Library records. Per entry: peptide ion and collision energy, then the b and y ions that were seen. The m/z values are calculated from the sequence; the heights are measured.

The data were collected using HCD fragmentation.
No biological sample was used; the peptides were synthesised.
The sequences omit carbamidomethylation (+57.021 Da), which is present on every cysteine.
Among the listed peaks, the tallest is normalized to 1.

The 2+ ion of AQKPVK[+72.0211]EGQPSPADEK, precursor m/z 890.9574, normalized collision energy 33
147.113 Th / 0.095 y(1)
200.103 Th / 0.604 b(2)
276.155 Th / 0.269 y(2)
328.198 Th / 0.097 b(3)
391.182 Th / 0.160 y(3)
425.251 Th / 0.059 b(4)
462.219 Th / 0.088 y(4)
524.319 Th / 0.085 b(5)
559.272 Th / 0.957 y(5)
646.304 Th / 0.096 y(6)
724.435 Th / 0.086 b(6)
727.362 Th / 0.205 y(13)²⁺
743.357 Th / 1.000 y(7)
791.410 Th / 0.231 y(14)²⁺
928.437 Th / 0.283 y(9)
1038.558 Th / 0.179 b(9)
1057.480 Th / 0.215 y(10)
1222.643 Th / 0.069 b(11)
1257.596 Th / 0.287 y(11)
1356.664 Th / 0.079 y(12)
1453.717 Th / 0.844 y(13)
1505.759 Th / 0.069 b(14)
1581.812 Th / 0.088 y(14)

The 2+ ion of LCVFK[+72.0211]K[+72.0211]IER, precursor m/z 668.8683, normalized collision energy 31
175.119 Th / 0.530 y(1)
304.162 Th / 0.223 y(2)
309.184 Th / 0.014 y(4)²⁺
373.190 Th / 0.031 b(3)
417.246 Th / 0.260 y(3)
482.777 Th / 0.101 y(6)²⁺
532.311 Th / 0.050 y(7)²⁺
617.362 Th / 0.368 y(4)
720.375 Th / 0.058 b(5)
817.478 Th / 0.426 y(5)
964.546 Th / 1.000 y(6)
1063.615 Th / 0.803 y(7)
1223.645 Th / 0.002 y(8)

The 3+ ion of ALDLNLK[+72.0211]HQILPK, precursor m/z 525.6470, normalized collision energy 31
147.113 Th / 0.353 y(1)
185.128 Th / 0.579 b(2)
244.166 Th / 1.000 y(2)
300.155 Th / 0.102 b(3)
357.250 Th / 0.192 y(3)
413.239 Th / 0.010 b(4)
420.745 Th / 0.005 b(7)²⁺
468.287 Th / 0.035 y(7)²⁺
470.334 Th / 0.027 y(4)
524.829 Th / 0.423 y(8)²⁺
581.851 Th / 0.022 y(9)²⁺
598.392 Th / 0.052 y(5)
638.393 Th / 0.219 y(10)²⁺
695.906 Th / 0.496 y(11)²⁺
714.914 Th / 0.056 b(12)²⁺
735.451 Th / 0.124 y(6)
752.448 Th / 0.090 y(12)²⁺
840.483 Th / 0.019 b(7)
935.567 Th / 0.060 y(7)
1048.651 Th / 0.095 y(8)

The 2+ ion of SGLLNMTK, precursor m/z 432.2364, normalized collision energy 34
145.061 Th / 0.241 b(2)
147.113 Th / 0.688 y(1)
248.160 Th / 0.481 y(2)
258.145 Th / 0.294 b(3)
379.201 Th / 0.282 y(3)
493.244 Th / 0.512 y(4)
606.328 Th / 1.000 y(5)
719.412 Th / 0.118 y(6)
776.433 Th / 0.182 y(7)

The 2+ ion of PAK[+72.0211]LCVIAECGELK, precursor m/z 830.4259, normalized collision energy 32
147.113 Th / 0.355 y(1)
169.097 Th / 0.236 b(2)
260.197 Th / 0.216 y(2)
369.213 Th / 1.000 b(3)
446.261 Th / 0.148 y(4)
482.297 Th / 0.451 b(4)
589.781 Th / 0.052 y(10)²⁺
607.799 Th / 0.125 b(10)²⁺
646.323 Th / 0.404 y(11)²⁺
746.381 Th / 0.138 y(12)²⁺
757.373 Th / 0.049 b(13)²⁺
854.480 Th / 0.021 b(7)
919.455 Th / 0.135 y(8)
1018.524 Th / 0.156 y(9)
1054.560 Th / 0.052 b(9)
1271.612 Th / 0.010 b(11)

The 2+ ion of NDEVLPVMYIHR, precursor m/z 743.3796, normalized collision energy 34
175.119 Th / 0.934 y(1)
230.077 Th / 0.315 b(2)
312.178 Th / 0.096 y(2)
359.120 Th / 0.489 b(3)
458.188 Th / 0.128 b(4)
571.272 Th / 0.400 b(5)
898.434 Th / 0.492 b(8)
915.487 Th / 1.000 y(7)
1028.571 Th / 0.274 y(8)
1127.639 Th / 0.129 y(9)

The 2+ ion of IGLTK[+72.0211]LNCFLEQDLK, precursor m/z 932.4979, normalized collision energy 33
147.113 Th / 0.830 y(1)
171.113 Th / 0.840 b(2)
260.197 Th / 0.673 y(2)
284.197 Th / 0.423 b(3)
375.224 Th / 0.401 y(3)
385.245 Th / 0.244 b(4)
503.282 Th / 0.662 y(4)
585.361 Th / 0.331 b(5)
632.325 Th / 1.000 y(5)
698.445 Th / 0.118 b(6)
745.409 Th / 0.449 y(6)
892.477 Th / 0.484 y(7)

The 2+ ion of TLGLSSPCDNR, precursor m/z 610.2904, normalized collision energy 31
175.119 Th / 0.143 y(1)
215.139 Th / 0.649 b(2)
272.160 Th / 0.869 b(3)
289.162 Th / 0.424 y(2)
331.140 Th / 0.084 y(5)²⁺
374.656 Th / 0.061 y(6)²⁺
385.245 Th / 0.032 b(4)
472.277 Th / 0.010 b(5)
474.714 Th / 0.057 y(8)²⁺
503.225 Th / 0.005 y(9)²⁺
564.219 Th / 0.055 y(4)
661.272 Th / 0.438 y(5)
748.304 Th / 0.453 y(6)
835.336 Th / 0.942 y(7)
931.419 Th / 0.004 b(9)
948.420 Th / 0.121 y(8)
1005.442 Th / 1.000 y(9)
1118.526 Th / 0.016 y(10)

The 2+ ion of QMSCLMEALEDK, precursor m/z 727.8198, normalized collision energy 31
147.113 Th / 0.529 y(1)
260.106 Th / 0.238 b(2)
262.140 Th / 0.538 y(2)
347.138 Th / 0.372 b(3)
391.182 Th / 0.406 y(3)
504.266 Th / 0.288 y(4)
507.169 Th / 0.032 b(4)
554.754 Th / 0.024 y(9)²⁺
575.304 Th / 0.635 y(5)
598.270 Th / 0.053 y(10)²⁺
620.253 Th / 0.061 b(5)
704.346 Th / 0.754 y(6)
835.387 Th / 1.000 y(7)
951.373 Th / 0.028 b(8)
1108.501 Th / 0.196 y(9)
1195.533 Th / 0.445 y(10)
1308.527 Th / 0.023 b(11)
1326.574 Th / 0.052 y(11)

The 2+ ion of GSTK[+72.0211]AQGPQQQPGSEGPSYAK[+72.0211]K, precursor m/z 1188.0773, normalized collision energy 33
147.113 Th / 0.085 y(1)
347.229 Th / 0.327 y(2)
418.266 Th / 0.382 y(3)
446.225 Th / 0.109 b(4)
517.262 Th / 0.134 b(5)
581.329 Th / 0.141 y(4)
765.414 Th / 0.230 y(6)
822.436 Th / 0.489 y(7)
1038.510 Th / 0.126 y(9)
1095.532 Th / 0.136 y(10)
1192.584 Th / 1.000 y(11)

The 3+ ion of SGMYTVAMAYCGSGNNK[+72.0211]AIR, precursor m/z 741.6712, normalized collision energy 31
145.061 Th / 0.038 b(2)
175.119 Th / 0.754 y(1)
276.101 Th / 0.463 b(3)
280.182 Th / 0.026 y(4)²⁺
288.203 Th / 0.234 y(2)
337.203 Th / 0.011 y(5)²⁺
359.240 Th / 0.441 y(3)
422.735 Th / 0.013 y(7)²⁺
439.165 Th / 0.055 b(4)
540.212 Th / 0.033 b(5)
559.356 Th / 0.090 y(4)
574.777 Th / 0.080 y(10)²⁺
639.281 Th / 0.037 b(6)
656.309 Th / 0.043 y(11)²⁺
673.399 Th / 0.172 y(5)
710.318 Th / 0.243 b(7)
787.442 Th / 0.119 y(6)
841.358 Th / 0.073 b(8)
844.464 Th / 0.323 y(7)
892.925 Th / 0.007 y(16)²⁺
912.395 Th / 0.112 b(9)
931.496 Th / 0.252 y(8)
974.456 Th / 0.036 y(17)²⁺
988.517 Th / 1.000 y(9)
1024.947 Th / 0.008 b(19)²⁺
1068.487 Th / 0.009 y(19)²⁺
1148.548 Th / 0.005 y(10)

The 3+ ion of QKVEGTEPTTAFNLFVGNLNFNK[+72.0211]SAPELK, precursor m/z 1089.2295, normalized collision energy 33
147.113 Th / 0.170 y(1)
257.161 Th / 0.078 b(2)
260.197 Th / 0.348 y(2)
356.229 Th / 0.111 b(3)
486.292 Th / 1.000 y(4)
557.329 Th / 0.176 y(5)
644.361 Th / 0.344 y(6)
772.384 Th / 0.141 b(7)
844.477 Th / 0.168 y(7)
958.520 Th / 0.203 y(8)
1105.589 Th / 0.227 y(9)
1219.632 Th / 0.388 y(10)
1289.637 Th / 0.121 b(12)
1332.716 Th / 0.129 y(11)
1403.680 Th / 0.104 b(13)
1503.746 Th / 0.368 b(27)²⁺
1503.780 Th / 0.368 y(13)
1602.849 Th / 0.162 y(14)
1749.917 Th / 0.105 y(15)

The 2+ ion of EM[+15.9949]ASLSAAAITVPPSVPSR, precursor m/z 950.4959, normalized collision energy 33
175.119 Th / 0.195 y(1)
262.151 Th / 0.011 y(2)
277.085 Th / 0.093 b(2)
348.122 Th / 0.057 b(3)
359.204 Th / 0.138 y(3)
435.154 Th / 0.027 b(4)
458.272 Th / 0.026 y(4)
545.304 Th / 0.018 y(5)
548.238 Th / 0.016 b(5)
642.357 Th / 0.037 y(6)
706.308 Th / 0.018 b(7)
739.410 Th / 1.000 y(7)
777.345 Th / 0.025 b(8)
838.478 Th / 0.117 y(8)
848.382 Th / 0.036 b(9)
939.526 Th / 0.317 y(9)
1052.610 Th / 0.189 y(10)
1123.647 Th / 0.255 y(11)
1194.684 Th / 0.211 y(12)
1265.721 Th / 0.139 y(13)
1352.753 Th / 0.192 y(14)
1465.837 Th / 0.050 y(15)
1552.869 Th / 0.030 y(16)
1623.906 Th / 0.023 y(17)

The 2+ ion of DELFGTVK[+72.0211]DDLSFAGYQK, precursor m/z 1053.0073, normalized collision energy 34
147.113 Th / 0.168 y(1)
245.077 Th / 1.000 b(2)
275.171 Th / 0.132 y(2)
358.161 Th / 0.482 b(3)
438.235 Th / 0.134 y(3)
495.256 Th / 0.248 y(4)
505.229 Th / 0.091 b(4)
566.293 Th / 0.300 y(5)
663.298 Th / 0.058 b(6)
713.362 Th / 0.161 y(6)
800.394 Th / 0.233 y(7)
913.478 Th / 0.131 y(8)
979.955 Th / 0.059 b(17)²⁺
1028.505 Th / 0.187 y(9)
1143.532 Th / 0.282 y(10)
1343.648 Th / 0.355 y(11)
1442.716 Th / 0.125 y(12)
1600.785 Th / 0.086 y(14)